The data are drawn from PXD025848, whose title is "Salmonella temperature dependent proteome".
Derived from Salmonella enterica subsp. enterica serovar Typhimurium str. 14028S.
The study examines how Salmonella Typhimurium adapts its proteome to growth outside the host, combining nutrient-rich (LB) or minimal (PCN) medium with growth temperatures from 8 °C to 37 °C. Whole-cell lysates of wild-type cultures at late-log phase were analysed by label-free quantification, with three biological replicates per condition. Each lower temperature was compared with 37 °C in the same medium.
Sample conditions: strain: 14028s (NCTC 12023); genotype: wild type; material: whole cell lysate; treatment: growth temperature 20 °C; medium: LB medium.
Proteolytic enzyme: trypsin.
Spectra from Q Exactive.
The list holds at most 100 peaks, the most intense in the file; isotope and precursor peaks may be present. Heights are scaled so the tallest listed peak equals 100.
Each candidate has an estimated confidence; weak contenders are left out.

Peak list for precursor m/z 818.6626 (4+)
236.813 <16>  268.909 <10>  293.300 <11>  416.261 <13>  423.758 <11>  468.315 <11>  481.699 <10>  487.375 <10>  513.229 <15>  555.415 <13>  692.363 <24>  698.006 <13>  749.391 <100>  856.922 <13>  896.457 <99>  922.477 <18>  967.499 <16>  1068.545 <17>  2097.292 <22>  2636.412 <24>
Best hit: VDPQTGEVVDQGTLDHLTGQLTAFGEFIQR
Confidence: 60%
Precursor neutral mass: 3270.621 Da
Peak identities:
ion	m/z
y3	416.26
internal PQTGE	513.23
y5	692.36
y6	749.39
y7	896.46
y8	967.50
y9	1068.55